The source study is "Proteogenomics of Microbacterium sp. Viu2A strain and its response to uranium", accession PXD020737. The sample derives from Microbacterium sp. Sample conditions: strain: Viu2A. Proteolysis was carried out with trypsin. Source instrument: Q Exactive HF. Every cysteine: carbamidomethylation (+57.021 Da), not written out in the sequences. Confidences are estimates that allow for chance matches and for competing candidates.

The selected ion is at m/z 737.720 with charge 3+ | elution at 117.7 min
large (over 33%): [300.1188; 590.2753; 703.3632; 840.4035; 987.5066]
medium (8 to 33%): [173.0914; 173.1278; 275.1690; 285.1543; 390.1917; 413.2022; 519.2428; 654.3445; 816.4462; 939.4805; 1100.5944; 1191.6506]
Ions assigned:
| m/z | ion |
|---|---|
| 275.17 | y3 +GAK |
| 390.19 | y4 +D |
| 519.24 | y5 +E |
| 590.28 | y6 +A |
| 703.36 | y7 +I |
| 816.45 | y8 +L |
| 987.51 | y10 +GN |
| 1100.59 | y11 +L |
| 173.09 | b2 +TA |
| 285.15 | int LGN |
| 300.12 | int PSD |
| 413.20 | int PSDL |
| 654.34 | int PSDLLQ |
Proposed peptide: TAPSDLLQGEVLGNLIAEDGAK [90%]
Mods: none; Calculated mass: 2210.1430 Da; Bond coverage: 9 of 21; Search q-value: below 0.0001; Stretches of unproven order: T1-A2, P3-V11, G13-N14, G20-K22